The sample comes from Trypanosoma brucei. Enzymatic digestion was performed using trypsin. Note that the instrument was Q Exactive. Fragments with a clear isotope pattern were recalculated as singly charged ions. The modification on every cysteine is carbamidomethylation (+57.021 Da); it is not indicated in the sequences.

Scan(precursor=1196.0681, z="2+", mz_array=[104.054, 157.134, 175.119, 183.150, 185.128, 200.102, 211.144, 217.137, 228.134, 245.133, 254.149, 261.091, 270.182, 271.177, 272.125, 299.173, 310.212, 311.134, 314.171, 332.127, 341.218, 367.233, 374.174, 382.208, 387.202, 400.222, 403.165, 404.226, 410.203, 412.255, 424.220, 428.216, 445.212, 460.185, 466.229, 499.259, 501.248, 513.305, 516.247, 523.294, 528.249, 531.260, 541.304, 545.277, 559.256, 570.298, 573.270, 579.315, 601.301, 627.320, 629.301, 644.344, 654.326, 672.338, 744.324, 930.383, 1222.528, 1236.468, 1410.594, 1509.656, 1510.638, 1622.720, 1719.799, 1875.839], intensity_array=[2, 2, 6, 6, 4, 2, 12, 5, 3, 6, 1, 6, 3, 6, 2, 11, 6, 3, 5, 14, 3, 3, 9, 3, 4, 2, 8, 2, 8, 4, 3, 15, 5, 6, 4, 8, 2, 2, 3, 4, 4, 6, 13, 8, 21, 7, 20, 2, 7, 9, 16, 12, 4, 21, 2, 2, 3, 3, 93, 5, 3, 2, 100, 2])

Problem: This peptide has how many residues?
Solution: The peptide is 22 residues long.

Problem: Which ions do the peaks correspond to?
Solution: 175.119 [y1+ +R], 387.202 [y3+ +PD], 501.248 [y4+ +N], 629.301 [y5+ +Q], 744.324 [y6+ +D], 930.383 [y8+ +GE], 1410.594 [y12+], 1509.656 [y13+ +V], 1622.720 [y14+ +I], 1719.799 [y15+ +P], 245.133 [b2+ +IM], 374.174 [b3+ +E], 445.212 [b4+ +A], 516.247 [b5+ +A], 573.270 [b6+ +G], 672.338 [b7+ +V], 654.326 [b7-H2O+], 217.137 [a2+], 545.277 [a6+], 644.344 [a7+], 183.150 [internal PI-CO], 200.102 [internal AAG], 211.144 [internal PI], 228.134 [internal AGV], 254.149 [internal GVP], 261.091 [internal ME], 272.125 [internal EAA], 299.173 [internal AAGV], 310.212 [internal VPI], 332.127 [internal MEA], 367.233 [internal GVPI], 403.165 [internal MEAA], 104.054 [imm M]

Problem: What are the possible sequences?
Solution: IMEAAGVPIVPGYYGEDQNPDR, 0.99